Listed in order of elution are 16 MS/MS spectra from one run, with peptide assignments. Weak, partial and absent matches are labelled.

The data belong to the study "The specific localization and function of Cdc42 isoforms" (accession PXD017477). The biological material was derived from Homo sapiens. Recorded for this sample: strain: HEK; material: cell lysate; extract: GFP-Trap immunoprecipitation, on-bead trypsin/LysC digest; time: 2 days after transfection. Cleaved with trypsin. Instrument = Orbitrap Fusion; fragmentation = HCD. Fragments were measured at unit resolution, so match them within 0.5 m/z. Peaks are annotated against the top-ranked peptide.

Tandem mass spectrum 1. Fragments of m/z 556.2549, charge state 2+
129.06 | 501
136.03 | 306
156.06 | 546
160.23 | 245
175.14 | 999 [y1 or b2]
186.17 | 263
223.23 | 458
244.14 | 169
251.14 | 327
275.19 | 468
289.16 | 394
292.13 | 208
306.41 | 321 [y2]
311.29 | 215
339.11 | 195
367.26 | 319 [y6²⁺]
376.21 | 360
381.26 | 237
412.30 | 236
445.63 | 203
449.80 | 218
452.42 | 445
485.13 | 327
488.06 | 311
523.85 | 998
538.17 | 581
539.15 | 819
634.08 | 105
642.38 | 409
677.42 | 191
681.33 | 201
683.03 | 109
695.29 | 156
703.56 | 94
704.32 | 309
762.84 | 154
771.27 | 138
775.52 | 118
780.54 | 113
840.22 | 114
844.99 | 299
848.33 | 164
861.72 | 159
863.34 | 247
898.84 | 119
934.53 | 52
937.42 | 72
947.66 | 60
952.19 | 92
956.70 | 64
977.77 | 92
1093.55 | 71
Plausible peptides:
#1 ACFGAENLMR - 70%
#2 YKSEDEANR - 5%
Another sequence also explains some of the peaks.
Precursor neutral mass: 1110.495 Da

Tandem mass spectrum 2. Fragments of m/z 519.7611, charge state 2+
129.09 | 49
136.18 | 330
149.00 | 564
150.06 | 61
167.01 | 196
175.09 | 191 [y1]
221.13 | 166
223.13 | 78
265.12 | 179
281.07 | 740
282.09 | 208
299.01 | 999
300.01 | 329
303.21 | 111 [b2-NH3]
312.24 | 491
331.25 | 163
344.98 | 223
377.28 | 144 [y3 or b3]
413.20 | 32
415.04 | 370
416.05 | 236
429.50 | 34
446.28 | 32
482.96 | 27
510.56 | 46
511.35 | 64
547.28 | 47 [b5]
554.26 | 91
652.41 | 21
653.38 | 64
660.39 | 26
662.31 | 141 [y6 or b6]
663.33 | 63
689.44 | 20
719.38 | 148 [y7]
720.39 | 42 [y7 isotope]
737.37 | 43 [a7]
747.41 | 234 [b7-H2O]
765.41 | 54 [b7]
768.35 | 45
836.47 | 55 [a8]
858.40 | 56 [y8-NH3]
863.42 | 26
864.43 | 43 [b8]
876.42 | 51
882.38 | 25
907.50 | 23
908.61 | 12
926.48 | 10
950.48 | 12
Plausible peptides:
#1 YRGIGDCVR - 90%
Precursor neutral mass: 1037.508 Da

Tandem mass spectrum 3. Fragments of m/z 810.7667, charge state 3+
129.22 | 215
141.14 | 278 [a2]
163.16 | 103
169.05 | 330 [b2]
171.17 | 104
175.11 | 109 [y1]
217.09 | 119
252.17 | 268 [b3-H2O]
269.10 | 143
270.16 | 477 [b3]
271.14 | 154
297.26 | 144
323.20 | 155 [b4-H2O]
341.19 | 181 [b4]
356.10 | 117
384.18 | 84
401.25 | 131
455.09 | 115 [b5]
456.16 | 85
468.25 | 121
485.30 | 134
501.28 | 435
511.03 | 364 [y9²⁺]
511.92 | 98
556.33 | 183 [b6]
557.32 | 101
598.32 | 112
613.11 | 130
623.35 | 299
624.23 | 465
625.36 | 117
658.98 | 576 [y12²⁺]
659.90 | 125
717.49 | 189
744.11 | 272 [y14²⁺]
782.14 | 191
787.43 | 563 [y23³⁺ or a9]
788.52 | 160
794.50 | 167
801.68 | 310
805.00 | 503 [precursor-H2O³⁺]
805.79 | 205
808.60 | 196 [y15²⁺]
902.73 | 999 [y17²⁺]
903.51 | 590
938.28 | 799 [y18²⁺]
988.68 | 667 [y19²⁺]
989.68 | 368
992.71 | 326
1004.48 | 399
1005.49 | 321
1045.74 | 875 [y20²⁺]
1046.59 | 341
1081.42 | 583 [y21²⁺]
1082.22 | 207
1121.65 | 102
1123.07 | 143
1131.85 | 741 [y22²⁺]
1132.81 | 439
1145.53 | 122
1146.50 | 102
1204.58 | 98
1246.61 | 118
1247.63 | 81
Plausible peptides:
#1 APTANTASTEGLPAKPGSHTLRPR - 99%
Share of listed intensity explained: 52%
Bonds covered: 11 of 23
Precursor neutral mass: 2429.278 Da
Residues the ladder does not order: A1-P2, S8-T9, G11-L12, P13-K15, P16-P23

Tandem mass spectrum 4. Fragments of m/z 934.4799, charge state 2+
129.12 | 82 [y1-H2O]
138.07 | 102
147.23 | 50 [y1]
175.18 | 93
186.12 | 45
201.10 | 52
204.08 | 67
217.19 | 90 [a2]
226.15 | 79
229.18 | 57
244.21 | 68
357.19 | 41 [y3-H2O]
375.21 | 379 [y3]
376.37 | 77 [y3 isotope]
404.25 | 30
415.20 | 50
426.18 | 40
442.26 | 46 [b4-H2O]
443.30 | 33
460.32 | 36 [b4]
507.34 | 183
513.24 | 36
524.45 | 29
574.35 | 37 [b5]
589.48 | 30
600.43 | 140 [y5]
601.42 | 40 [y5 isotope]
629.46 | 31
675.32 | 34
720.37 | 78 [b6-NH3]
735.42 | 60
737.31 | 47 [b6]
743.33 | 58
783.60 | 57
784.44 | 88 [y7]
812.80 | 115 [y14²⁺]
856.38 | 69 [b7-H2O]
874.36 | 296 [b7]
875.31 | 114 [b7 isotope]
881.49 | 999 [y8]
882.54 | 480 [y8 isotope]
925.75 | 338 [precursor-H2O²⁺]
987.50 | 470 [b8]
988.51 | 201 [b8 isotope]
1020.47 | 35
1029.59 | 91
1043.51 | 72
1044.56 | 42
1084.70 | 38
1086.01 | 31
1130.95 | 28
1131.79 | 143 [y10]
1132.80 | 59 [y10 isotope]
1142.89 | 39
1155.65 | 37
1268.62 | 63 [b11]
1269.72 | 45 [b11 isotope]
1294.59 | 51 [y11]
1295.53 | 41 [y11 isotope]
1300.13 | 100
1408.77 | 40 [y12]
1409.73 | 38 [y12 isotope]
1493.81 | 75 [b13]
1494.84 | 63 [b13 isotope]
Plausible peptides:
#1 MLNTNYHLPPSPKPMK - 99%
Share of listed intensity explained: 74%
Bonds covered: 10 of 15
Precursor neutral mass: 1866.945 Da
Residues the ladder does not order: M1-L2, N3-T4, P10-S11, P12-K13, P14-M15

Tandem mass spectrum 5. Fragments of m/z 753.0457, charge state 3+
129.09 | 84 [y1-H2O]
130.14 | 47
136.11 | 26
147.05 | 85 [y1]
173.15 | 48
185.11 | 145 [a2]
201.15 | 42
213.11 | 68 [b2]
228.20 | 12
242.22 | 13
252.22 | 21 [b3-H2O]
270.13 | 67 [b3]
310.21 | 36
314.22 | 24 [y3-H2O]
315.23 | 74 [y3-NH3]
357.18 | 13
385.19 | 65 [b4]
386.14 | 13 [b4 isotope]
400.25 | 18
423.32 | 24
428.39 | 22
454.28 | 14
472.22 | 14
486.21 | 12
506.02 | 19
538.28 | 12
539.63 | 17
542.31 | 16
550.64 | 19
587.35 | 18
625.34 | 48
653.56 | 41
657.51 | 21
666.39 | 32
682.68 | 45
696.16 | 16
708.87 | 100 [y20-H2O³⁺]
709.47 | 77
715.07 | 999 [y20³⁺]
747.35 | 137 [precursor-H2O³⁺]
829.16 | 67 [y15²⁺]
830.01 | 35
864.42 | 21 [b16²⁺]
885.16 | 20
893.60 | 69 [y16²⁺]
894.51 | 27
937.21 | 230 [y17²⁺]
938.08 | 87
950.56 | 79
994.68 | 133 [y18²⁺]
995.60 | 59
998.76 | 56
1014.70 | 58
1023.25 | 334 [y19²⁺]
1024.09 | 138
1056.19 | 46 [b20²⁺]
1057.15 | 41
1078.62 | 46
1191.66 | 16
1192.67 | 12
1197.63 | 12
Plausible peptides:
#1 DPGDSEELTRFPGLRGPTGQK - 99%
Share of listed intensity explained: 66%
Bonds covered: 8 of 20
Precursor neutral mass: 2256.115 Da
Residues the ladder does not order: E7-G16, P17-Q20

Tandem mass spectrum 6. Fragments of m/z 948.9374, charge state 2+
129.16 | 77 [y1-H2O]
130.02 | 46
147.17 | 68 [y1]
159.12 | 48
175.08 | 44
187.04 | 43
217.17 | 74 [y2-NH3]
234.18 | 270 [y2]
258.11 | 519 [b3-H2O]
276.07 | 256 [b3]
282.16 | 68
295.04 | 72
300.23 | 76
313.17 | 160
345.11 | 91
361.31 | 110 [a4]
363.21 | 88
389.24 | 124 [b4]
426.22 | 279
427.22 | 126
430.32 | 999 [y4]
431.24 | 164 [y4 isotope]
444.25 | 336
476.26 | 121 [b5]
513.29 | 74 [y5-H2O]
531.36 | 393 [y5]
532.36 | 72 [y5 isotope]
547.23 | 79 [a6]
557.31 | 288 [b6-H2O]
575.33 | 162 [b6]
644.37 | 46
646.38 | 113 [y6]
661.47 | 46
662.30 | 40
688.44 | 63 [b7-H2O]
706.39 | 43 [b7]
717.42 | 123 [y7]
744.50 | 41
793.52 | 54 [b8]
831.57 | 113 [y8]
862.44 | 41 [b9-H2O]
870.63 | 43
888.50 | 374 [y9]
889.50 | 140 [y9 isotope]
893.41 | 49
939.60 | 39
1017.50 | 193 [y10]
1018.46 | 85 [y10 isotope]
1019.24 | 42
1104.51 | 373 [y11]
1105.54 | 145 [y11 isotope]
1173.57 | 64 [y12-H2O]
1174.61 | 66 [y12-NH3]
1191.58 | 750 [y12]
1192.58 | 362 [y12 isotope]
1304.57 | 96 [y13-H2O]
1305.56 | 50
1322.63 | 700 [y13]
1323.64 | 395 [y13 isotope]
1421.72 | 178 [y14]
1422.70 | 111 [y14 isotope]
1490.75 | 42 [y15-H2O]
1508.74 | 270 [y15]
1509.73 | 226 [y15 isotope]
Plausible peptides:
#1 GSMISVMSSEGNADTPVSK - 99%
Share of listed intensity explained: 83%
Bonds covered: 15 of 18
Precursor neutral mass: 1895.860 Da
Residues the ladder does not order: G1-M3, P16-V17

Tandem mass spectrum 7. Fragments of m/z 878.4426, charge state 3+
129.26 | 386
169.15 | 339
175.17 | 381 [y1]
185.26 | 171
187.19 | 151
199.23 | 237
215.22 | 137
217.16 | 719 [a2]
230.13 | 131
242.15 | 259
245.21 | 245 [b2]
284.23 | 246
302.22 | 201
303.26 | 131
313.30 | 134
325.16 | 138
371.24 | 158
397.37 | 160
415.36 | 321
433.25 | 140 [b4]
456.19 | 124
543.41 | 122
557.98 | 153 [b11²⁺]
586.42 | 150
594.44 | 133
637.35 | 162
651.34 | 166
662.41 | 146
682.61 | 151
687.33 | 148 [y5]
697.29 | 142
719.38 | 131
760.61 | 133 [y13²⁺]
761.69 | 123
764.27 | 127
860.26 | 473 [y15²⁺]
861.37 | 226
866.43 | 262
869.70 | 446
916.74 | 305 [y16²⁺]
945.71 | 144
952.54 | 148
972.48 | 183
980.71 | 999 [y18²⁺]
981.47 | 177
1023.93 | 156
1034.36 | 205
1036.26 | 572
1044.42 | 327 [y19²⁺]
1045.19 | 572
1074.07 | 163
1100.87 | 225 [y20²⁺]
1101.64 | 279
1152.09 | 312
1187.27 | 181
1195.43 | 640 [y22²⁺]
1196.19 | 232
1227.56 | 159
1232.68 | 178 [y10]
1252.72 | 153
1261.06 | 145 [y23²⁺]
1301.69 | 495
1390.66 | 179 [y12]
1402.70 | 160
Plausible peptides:
#1 IMSTLQGALAQESACNNTLQQQKR - 90%
Precursor neutral mass: 2632.306 Da

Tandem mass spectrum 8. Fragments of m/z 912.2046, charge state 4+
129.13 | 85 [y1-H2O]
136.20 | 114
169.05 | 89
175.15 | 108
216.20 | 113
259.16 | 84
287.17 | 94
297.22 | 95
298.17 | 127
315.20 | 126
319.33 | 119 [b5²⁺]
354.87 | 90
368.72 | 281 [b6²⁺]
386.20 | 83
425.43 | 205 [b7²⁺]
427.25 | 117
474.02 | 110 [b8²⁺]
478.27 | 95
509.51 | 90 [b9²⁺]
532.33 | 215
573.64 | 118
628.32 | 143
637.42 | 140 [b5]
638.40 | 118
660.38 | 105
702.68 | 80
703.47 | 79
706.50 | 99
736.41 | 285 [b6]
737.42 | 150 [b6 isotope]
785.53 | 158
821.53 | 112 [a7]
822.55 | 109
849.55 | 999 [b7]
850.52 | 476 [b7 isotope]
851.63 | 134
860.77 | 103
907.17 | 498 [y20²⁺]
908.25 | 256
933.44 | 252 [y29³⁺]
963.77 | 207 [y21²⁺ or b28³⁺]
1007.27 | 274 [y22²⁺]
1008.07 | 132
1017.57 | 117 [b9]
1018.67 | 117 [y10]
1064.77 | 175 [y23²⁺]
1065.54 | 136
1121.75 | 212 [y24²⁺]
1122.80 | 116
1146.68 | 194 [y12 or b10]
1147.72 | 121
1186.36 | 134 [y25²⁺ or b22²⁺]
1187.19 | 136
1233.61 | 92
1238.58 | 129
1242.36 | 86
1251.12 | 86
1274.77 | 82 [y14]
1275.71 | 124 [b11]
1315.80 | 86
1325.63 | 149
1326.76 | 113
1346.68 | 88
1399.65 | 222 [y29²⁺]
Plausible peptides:
#1 LRHTEVLPAEEENDSLGADGTHGAGAMESAAGVLIK - 90%
Share of listed intensity explained: 56%
Bonds covered: 12 of 35
Precursor neutral mass: 3644.789 Da
Residues the ladder does not order: L1-E5, S15-L16, G17-H22, G23-A26, M27-K36

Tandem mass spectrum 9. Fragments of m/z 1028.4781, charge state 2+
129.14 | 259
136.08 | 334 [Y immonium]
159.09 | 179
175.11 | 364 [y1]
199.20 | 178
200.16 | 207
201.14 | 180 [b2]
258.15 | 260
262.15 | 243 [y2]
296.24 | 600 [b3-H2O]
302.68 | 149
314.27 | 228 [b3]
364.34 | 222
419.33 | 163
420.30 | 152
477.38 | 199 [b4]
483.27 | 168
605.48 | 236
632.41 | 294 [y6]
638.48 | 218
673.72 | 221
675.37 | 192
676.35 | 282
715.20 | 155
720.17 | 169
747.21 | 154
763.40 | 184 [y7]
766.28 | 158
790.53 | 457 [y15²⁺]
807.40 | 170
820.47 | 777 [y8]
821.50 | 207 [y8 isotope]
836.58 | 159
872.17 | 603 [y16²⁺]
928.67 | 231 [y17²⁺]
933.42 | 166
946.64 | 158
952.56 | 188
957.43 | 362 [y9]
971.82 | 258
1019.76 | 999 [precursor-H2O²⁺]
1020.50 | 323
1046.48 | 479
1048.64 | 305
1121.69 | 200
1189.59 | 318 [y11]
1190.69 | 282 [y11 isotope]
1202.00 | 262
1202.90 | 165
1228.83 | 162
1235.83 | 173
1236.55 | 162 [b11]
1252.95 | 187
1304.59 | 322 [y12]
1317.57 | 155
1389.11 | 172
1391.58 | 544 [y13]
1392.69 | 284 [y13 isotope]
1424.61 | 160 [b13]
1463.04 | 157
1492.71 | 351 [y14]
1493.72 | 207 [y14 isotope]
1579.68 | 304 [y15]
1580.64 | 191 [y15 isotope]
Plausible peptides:
#1 LSIYSTSDCEHGMASVISR - 90%
Precursor neutral mass: 2054.942 Da

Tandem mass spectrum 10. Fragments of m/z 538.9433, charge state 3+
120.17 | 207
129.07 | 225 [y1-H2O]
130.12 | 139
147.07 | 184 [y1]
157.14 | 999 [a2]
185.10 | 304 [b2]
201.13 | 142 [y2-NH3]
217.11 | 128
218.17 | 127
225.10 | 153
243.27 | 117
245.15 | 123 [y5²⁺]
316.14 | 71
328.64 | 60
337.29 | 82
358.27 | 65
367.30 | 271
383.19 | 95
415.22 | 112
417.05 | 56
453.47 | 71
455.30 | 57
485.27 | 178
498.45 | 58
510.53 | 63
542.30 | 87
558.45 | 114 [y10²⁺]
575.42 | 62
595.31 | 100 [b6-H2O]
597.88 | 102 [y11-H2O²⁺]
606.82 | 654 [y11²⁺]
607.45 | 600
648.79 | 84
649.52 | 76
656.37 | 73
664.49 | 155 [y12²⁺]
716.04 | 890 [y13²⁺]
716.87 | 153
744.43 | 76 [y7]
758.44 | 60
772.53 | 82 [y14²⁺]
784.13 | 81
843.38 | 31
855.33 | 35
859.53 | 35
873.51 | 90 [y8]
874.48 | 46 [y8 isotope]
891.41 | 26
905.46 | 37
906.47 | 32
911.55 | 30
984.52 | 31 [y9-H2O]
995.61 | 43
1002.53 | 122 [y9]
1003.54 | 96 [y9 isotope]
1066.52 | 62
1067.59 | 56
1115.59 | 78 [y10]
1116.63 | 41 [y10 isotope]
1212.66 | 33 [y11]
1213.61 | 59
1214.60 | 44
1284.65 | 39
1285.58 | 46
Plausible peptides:
#1 ALCDPLEEVREAAAK - 90%
Precursor neutral mass: 1613.808 Da

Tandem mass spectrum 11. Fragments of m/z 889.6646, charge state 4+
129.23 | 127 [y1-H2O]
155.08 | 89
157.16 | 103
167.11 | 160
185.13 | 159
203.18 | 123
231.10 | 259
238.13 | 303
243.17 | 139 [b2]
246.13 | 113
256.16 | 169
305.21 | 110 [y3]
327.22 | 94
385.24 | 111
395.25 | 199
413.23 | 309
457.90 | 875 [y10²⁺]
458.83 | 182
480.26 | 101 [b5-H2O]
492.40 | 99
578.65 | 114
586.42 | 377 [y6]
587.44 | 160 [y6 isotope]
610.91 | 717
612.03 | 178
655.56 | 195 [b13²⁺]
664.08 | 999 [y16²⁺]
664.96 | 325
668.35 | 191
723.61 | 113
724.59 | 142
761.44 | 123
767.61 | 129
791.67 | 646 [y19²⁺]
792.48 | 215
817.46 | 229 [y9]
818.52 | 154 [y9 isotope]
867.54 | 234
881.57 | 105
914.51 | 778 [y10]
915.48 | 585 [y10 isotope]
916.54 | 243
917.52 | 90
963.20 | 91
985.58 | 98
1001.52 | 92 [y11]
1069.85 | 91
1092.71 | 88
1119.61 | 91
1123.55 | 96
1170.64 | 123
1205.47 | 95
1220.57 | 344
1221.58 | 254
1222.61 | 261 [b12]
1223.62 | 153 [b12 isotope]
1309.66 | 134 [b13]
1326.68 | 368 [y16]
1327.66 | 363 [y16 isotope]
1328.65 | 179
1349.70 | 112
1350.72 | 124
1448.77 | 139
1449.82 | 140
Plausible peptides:
#1 [+42.0106]-AEPSAATQSHSISSSSFGAEPSAPGGGGSPGACPALGTK - 90%
Precursor neutral mass: 3554.629 Da

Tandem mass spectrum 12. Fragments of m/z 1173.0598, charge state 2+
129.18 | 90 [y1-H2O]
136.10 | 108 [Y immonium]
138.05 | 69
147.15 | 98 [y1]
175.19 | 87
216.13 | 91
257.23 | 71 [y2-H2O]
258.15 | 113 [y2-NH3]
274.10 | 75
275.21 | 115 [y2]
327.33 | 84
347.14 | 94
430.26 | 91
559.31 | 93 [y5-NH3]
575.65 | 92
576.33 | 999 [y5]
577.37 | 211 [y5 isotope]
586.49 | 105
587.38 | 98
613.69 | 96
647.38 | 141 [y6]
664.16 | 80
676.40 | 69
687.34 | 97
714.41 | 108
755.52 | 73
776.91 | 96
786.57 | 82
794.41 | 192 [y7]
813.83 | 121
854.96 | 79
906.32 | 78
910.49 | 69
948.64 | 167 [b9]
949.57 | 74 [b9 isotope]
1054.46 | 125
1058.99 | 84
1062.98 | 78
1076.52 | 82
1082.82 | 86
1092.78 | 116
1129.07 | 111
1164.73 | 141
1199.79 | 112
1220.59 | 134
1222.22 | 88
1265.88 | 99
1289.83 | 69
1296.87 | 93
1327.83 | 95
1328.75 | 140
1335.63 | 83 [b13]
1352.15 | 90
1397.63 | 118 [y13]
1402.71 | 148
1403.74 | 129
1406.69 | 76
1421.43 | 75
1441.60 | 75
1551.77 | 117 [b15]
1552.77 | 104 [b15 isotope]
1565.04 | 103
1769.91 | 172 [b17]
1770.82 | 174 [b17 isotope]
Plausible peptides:
#1 VRYAACNAVGQMATDFAPGFQK - 90%
Precursor neutral mass: 2344.105 Da

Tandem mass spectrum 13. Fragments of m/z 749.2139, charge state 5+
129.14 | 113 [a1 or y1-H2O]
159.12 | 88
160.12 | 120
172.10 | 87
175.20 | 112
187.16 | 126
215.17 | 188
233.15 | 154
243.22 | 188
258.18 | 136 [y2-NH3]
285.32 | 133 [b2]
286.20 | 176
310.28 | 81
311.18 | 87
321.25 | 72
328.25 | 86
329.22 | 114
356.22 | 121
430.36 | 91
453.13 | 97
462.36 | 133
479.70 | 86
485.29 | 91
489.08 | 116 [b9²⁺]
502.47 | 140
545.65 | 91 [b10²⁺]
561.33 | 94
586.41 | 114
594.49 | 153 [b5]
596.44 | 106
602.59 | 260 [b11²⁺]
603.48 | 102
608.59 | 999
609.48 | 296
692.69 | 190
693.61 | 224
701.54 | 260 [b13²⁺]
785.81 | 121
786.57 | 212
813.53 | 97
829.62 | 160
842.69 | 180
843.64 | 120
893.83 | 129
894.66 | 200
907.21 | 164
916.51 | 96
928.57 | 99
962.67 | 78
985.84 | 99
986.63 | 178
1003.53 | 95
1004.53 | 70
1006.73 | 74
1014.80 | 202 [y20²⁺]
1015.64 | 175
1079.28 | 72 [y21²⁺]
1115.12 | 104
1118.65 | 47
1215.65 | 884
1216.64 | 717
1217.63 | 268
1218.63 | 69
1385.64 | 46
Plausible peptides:
#1 RKPVLPALTINPTIAEGPSPTSEGASEANLVDLQKK - 90%
Share of listed intensity explained: 15%
Bonds covered: 8 of 35
Precursor neutral mass: 3741.033 Da
Residues the ladder does not order: R1-K2, P3-L5, P6-T9, P12-T13, I14-A15, G17-K36

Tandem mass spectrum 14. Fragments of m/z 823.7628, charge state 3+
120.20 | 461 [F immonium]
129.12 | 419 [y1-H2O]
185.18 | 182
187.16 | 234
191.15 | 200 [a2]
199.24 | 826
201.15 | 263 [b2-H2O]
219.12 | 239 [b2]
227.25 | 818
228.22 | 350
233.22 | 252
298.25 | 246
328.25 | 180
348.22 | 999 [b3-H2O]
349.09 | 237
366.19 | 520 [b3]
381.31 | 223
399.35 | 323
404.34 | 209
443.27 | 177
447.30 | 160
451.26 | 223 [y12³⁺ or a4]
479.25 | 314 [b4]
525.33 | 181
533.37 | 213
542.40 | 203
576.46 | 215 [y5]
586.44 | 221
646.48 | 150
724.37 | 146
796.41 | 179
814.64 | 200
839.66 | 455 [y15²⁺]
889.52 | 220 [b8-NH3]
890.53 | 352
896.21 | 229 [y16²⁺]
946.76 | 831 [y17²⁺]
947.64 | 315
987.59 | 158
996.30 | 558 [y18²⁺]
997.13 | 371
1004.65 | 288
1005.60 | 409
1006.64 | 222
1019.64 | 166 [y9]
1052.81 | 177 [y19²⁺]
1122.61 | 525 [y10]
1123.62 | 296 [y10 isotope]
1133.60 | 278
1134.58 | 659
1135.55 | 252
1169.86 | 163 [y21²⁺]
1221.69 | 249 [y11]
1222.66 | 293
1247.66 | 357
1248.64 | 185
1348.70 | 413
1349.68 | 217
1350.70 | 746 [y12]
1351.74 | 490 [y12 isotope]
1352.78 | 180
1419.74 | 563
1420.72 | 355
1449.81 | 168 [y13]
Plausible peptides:
#1 MSFLVTLNNVEVCSENISTLKK - 90%
Precursor neutral mass: 2468.267 Da

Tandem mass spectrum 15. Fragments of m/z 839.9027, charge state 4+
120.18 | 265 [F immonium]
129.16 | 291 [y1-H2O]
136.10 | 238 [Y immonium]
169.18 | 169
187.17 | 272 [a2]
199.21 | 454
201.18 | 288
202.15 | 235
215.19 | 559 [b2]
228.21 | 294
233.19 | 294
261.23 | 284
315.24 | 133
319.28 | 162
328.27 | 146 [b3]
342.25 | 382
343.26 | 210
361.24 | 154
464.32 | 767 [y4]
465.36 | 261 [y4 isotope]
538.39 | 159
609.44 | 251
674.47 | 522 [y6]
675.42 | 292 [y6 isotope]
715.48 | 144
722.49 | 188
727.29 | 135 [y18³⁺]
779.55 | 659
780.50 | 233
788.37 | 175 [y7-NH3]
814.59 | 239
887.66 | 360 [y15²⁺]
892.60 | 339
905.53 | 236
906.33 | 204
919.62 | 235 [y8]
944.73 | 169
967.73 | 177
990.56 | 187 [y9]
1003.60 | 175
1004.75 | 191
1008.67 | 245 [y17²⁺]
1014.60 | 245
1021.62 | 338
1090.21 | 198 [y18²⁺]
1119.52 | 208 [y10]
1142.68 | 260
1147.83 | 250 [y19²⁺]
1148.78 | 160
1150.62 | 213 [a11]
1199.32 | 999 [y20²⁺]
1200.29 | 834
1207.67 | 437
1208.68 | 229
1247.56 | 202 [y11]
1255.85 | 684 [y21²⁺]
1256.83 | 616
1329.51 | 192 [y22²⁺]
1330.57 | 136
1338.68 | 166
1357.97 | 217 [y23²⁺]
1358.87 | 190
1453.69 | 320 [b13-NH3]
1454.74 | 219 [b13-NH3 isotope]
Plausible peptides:
#1 VDLNSNGFICDYELHELFKEANMPLPGYK - 90%
Precursor neutral mass: 3355.582 Da

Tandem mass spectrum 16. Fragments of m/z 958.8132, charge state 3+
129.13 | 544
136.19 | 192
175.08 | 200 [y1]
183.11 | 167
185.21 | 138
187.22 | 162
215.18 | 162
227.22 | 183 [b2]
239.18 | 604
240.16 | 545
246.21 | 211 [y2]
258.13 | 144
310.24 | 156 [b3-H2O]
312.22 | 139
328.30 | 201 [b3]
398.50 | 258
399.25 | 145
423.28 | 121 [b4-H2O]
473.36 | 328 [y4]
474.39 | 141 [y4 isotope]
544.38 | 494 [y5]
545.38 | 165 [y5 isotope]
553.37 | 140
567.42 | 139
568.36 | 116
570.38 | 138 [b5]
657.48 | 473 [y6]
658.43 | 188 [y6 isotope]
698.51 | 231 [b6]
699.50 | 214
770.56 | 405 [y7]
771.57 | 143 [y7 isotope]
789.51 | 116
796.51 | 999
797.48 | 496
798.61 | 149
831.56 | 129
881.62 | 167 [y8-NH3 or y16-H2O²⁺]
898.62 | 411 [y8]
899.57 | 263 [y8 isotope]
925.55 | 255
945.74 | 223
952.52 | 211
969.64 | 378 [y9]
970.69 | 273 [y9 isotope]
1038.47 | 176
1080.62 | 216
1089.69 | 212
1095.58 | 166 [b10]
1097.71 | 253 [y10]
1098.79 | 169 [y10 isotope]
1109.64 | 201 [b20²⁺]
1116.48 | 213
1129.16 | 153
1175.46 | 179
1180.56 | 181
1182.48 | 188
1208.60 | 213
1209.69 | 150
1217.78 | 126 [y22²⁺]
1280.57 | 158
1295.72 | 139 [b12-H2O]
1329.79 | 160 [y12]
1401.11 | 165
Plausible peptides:
#1 LLTLEQPQGDSMMTCEQAQLLANLAR - 90%
Precursor neutral mass: 2873.418 Da